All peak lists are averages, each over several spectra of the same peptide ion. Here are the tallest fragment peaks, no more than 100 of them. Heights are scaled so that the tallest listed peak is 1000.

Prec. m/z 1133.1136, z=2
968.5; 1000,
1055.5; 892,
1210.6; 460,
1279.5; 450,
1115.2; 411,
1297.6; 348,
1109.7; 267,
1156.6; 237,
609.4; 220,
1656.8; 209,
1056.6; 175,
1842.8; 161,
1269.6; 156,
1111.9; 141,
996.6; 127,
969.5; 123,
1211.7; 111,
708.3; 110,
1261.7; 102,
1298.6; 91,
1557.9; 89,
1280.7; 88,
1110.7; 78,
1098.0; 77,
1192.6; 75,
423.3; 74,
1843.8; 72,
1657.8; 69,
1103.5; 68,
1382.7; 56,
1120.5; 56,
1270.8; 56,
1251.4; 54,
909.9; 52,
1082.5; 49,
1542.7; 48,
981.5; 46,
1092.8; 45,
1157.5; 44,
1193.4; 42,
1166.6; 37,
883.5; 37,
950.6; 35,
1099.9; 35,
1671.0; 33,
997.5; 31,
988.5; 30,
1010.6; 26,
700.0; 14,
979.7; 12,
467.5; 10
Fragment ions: 968.5 (y8), 1055.5 (y9), 1210.6 (b11), 1297.6 (b12), 1109.7 (b10), 1156.6 (y10), 609.4 (y5), 1656.8 (b15), 1056.6 (y9 iso1), 1842.8 (b17), 1269.6 (y11), 996.6 (b9), 969.5 (y8 iso1), 1211.7 (b11 iso1), 708.3 (y6), 1298.6 (b12 iso1), 1557.9 (b14), 1110.7 (b10 iso1), 1192.6 (b11-H2O), 423.3 (y3), 1843.8 (b17 iso1), 1657.8 (b15 iso1), 1382.7 (y12), 1542.7 (y13), 1092.8 (b10-NH3), 1157.5 (y10 iso1), 1193.4 (b11-H2O iso1), 883.5 (b8), 950.6 (y8-H2O), 1671.0 (y14), 997.5 (b9 iso1), 979.7 (b9-NH3)
Top candidate: AIVVLVQC[+57.0215]IITSPYVGEFEK, 0.99
Molecular formula: C105H169N23O30S | Monoisotopic mass: 2264.2126 Da | Share of listed intensity explained: 75% | Bonds covered: 10 of 19

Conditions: Source species: Schizosaccharomyces pombe. Dissociation method: CID. Fragment masses are of low resolution, good to about 0.5 m/z.